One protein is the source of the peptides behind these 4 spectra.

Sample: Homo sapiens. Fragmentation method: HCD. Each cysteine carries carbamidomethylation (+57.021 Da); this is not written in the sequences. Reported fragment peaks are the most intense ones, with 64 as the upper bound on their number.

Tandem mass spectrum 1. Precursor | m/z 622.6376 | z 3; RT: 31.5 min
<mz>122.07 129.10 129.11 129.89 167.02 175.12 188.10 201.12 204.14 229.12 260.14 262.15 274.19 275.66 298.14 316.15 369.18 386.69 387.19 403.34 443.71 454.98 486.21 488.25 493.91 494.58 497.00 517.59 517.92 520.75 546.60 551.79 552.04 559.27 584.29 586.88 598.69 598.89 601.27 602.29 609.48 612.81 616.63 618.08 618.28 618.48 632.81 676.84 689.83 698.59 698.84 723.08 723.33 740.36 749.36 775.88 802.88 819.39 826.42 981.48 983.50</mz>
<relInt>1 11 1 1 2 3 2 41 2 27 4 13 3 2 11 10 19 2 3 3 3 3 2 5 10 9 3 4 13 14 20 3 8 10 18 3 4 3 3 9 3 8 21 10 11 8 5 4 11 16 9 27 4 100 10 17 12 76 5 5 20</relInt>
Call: DLSAPGREPGHFNPESR
Certainty: near certain
Next best: nothing close
Fragment matches:
  175.12 y1
  201.12 a2
  229.12 b2
  262.15 y2
  298.14 b3-H2O
  316.15 b3
  369.18 b4-H2O
  387.19 b4
  443.71 y7(2+)
  488.25 y4
  517.59 y14(3+)
  520.75 y9(2+)
  546.60 y15(3+)
  559.27 b11(2+)
  584.29 y16(3+)
  602.29 y5
  616.63 parent-H2O(3+)
  632.81 b12(2+)
  689.83 b13(2+)
  740.36 y13(2+)
  749.36 y6
  775.88 y14(2+)
  802.88 b15(2+)
  819.39 y15(2+)
  826.42 b8

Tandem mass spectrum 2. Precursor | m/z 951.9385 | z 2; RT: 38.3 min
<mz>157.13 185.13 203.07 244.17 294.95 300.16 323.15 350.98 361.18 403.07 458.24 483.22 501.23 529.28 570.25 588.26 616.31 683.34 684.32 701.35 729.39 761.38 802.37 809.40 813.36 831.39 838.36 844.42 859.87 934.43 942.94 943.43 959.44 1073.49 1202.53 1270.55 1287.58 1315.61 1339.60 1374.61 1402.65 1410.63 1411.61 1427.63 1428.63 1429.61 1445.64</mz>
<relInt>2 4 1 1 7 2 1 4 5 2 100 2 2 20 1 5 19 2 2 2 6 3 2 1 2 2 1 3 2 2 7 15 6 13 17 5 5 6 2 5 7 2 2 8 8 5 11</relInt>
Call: ALDSNSLENDDLSAPGRE
Certainty: near certain
Next best: nothing close
Fragment matches:
  157.13 a2
  185.13 b2
  203.07 internal DS
  300.16 b3
  361.18 y3
  458.24 y4
  483.22 b5-H2O
  501.23 b5
  529.28 y5
  570.25 b6-H2O
  588.26 b6
  616.31 y6
  683.34 b7-H2O
  684.32 b7-NH3
  701.35 b7
  729.39 y7
  802.37 y15(2+)
  813.36 b8-NH3
  844.42 y8
  942.94 parent-H2O(2+)
  943.43 parent-NH3(2+)
  959.44 y9
  1073.49 y10
  1202.53 y11
  1270.55 b12-NH3
  1287.58 b12
  1315.61 y12
  1374.61 b13
  1402.65 y13
  1427.63 b14-H2O
  1428.63 b14-NH3
  1445.64 b14

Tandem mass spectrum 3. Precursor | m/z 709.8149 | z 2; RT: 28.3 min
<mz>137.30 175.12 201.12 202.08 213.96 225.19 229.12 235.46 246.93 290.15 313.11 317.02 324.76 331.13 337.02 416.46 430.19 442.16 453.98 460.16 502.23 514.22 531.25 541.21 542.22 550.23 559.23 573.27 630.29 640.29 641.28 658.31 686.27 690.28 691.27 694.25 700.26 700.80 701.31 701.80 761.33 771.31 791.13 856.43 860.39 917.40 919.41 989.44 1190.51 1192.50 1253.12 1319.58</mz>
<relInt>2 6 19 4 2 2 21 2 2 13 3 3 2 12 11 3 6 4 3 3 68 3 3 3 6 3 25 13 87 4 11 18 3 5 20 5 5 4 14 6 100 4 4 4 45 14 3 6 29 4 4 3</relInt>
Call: VESNEVMGAPDDR
Certainty: near certain
Next best: nothing close
Fragment matches:
  175.12 y1
  201.12 a2
  202.08 internal SN
  229.12 b2
  290.15 y2
  313.11 internal ESN-H2O
  331.13 internal ESN
  430.19 b4
  502.23 y4
  531.25 a5
  542.22 b5-NH3
  559.23 b5
  573.27 y5
  630.29 y6
  640.29 b6-H2O
  641.28 b6-NH3
  658.31 b6
  701.31 parent-NH3(2+)
  761.33 y7
  860.39 y8
  917.40 b9
  989.44 y9
  1190.51 y11

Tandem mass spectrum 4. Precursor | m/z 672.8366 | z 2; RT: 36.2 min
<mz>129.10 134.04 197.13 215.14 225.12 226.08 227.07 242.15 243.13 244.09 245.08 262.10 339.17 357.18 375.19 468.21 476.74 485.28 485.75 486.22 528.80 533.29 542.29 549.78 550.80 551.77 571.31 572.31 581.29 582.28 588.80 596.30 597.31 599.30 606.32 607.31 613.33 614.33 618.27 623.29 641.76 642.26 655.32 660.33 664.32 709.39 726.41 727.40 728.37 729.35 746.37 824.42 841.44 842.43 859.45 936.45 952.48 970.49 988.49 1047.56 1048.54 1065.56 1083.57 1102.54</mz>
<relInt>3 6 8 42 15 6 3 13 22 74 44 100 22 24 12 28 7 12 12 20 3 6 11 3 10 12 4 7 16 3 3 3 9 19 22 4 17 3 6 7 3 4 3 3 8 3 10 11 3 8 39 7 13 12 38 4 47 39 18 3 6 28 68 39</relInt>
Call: ELNELKDQIQD
Certainty: near certain
Next best: nothing close
Fragment matches:
  134.04 y1
  215.14 a2
  225.12 b2-H2O
  242.15 internal QI
  243.13 b2
  244.09 y2-H2O
  245.08 y2-NH3
  262.10 y2
  339.17 b3-H2O
  357.18 b3
  375.19 y3
  468.21 b4-H2O
  476.74 b8-H2O(2+)
  485.75 b8(2+)
  486.22 b4
  533.29 b9-H2O(2+)
  542.29 b9(2+)
  551.77 y9(2+)
  571.31 a5
  581.29 b5-H2O
  582.28 b5-NH3
  597.31 b10-H2O(2+)
  599.30 b5
  606.32 b10(2+)
  618.27 y5
  664.32 parent-NH3(2+)
  709.39 b6-H2O
  727.40 b6
  728.37 y6-H2O
  729.35 y6-NH3
  746.37 y6
  824.42 b7-H2O
  841.44 y7-H2O
  842.43 b7
  859.45 y7
  952.48 b8-H2O
  970.49 b8
  988.49 y8
  1065.56 b9-H2O
  1083.57 b9
  1102.54 y9

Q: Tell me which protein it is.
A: Leucine-rich repeat flightless-interacting protein 1 (LRRFIP1, Q32MZ4).

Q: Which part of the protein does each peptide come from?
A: ELNELKDQIQD (138-148), VESNEVMGAPDDR (388-400), ALDSNSLENDDLSAPGRE (763-780), DLSAPGREPGHFNPESR (773-789).

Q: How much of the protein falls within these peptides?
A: Covered: 51 of 808 residues = 6%.